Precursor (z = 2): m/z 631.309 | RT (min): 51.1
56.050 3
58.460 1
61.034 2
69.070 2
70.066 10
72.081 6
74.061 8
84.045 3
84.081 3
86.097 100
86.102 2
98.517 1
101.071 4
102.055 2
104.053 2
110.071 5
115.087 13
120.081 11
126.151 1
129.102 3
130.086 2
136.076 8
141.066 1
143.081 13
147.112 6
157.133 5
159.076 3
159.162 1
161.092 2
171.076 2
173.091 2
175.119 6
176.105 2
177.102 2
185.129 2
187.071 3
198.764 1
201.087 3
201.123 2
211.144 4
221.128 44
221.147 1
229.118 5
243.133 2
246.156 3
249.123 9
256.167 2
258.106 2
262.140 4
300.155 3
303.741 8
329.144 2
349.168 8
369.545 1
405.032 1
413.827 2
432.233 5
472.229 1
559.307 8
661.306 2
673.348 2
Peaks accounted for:
- 70.066: immonium P
- 84.081: immonium K-NH3
- 86.097: immonium L/I
- 104.053: immonium M
- 115.087: a2
- 129.102: y1-H2O
- 130.086: y1-NH3
- 143.081: b2
- 147.112: y1
- 157.133: AI-CO internal
- 159.076: DA-CO internal
- 185.129: AI internal
- 187.071: DA internal
- 201.123: LS internal
- 211.144: PL internal
- 229.118: ID internal
- 256.167: b3
- 262.140: y2
- 300.155: AID internal
- 349.168: y3
- 559.307: y5
- 673.348: y6
Candidate peptides:
* AAIDAM[+15.9949]NPLSDK (99%)
Chemical formula: C52H88N14O20S; Calculated mass: 1260.6020 Da; Intensity explained: 55%; Bond coverage: 7 of 11; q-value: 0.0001; From protein: Exopolysaccharide export protein/domain GumC/Wzc1 (GumC) (R53137_KAKDMLNK_00104, A0ABN9YNG7); Observed mass: 1260.603 Da; Order not fixed by the main ion series: D4-M6, P8-L9

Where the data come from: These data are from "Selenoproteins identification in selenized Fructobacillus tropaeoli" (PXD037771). Species of origin: Fructobacillus tropaeoli. Sample conditions: strain: CRL 2034; material: cell-free extract; medium: MRSf; time: 24 h growth; extract: size-exclusion chromatography selenium peak fraction, trypsin digest. Peptides were generated by digestion with trypsin. Fragment spectra were generated by HCD and measured on Q Exactive HF.